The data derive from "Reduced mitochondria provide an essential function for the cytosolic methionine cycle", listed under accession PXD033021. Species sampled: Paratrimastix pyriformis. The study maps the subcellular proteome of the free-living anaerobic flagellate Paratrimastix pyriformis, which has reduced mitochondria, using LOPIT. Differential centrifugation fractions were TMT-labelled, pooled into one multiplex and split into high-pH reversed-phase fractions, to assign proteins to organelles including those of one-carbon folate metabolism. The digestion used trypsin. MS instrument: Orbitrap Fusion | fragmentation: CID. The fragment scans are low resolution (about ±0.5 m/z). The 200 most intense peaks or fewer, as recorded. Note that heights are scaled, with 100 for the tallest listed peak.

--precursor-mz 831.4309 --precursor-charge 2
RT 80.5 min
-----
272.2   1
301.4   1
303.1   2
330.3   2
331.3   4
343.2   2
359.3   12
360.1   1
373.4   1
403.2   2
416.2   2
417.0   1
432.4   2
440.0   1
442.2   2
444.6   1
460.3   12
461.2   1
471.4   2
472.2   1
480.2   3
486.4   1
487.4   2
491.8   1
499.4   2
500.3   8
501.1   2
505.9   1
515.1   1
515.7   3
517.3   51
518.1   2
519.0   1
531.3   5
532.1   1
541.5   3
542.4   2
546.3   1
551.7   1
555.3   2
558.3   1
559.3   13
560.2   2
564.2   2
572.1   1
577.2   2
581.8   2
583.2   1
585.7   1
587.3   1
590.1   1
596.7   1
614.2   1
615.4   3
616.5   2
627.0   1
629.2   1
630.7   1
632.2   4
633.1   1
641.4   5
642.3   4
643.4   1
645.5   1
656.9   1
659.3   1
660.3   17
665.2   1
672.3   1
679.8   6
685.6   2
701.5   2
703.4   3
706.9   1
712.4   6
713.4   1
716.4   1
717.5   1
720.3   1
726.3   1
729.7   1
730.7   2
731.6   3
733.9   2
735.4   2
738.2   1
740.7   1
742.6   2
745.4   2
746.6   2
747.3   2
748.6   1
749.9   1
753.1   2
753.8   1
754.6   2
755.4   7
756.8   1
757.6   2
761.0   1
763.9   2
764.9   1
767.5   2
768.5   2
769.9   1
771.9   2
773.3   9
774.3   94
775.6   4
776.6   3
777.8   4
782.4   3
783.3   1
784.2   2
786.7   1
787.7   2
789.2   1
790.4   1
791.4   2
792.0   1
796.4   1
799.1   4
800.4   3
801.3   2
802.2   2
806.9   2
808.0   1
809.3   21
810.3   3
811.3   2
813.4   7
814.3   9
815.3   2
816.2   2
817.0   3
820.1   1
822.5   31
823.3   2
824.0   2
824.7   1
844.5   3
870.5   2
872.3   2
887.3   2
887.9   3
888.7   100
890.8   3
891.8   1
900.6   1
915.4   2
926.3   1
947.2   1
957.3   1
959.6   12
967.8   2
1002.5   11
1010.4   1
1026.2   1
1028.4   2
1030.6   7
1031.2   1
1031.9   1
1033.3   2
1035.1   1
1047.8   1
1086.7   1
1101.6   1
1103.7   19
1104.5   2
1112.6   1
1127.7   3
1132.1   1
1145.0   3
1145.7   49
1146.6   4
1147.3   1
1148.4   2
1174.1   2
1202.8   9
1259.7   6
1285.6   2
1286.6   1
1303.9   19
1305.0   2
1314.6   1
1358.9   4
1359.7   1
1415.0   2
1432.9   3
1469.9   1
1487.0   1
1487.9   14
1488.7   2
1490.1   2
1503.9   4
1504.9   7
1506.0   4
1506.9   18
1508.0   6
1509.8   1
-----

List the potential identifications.
(+229.16)-ETVTLDAADNVER
Confidence: 99%

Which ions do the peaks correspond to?
m/z 888.7: b(6)
m/z 774.3: y(7)
m/z 517.3: y(4)
m/z 1145.7: b(9)
m/z 822.5: p-H2O++
m/z 1103.7: y(10)
m/z 1303.9: y(12)
m/z 660.3: b(4)
m/z 1487.9: b(12)
m/z 559.3: b(3)
m/z 460.3: b(2)
m/z 959.6: b(7)
m/z 359.3: b(1)
m/z 1002.5: y(9)
m/z 1202.8: y(11)
m/z 773.3: b(5)
m/z 500.3: y(4)-NH3
m/z 1030.6: b(8)
m/z 755.4: b(5)-H2O
m/z 1259.7: b(10)
m/z 531.3: a(3)
m/z 331.3: a(1)
m/z 1146.6: b(9) isotope
m/z 1358.9: b(11)
m/z 703.4: y(6)
m/z 1127.7: b(9)-H2O
m/z 615.4: y(5)-NH3
m/z 518.1: y(4) isotope
m/z 432.4: a(2)
m/z 501.1: y(4)-NH3 isotope
m/z 1488.7: b(12) isotope
m/z 560.2: b(3) isotope
m/z 1305.0: y(12) isotope
m/z 461.2: b(2) isotope
m/z 1359.7: b(11) isotope

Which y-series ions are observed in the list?
y4, y6, y7, y9, y10, y11 and y12.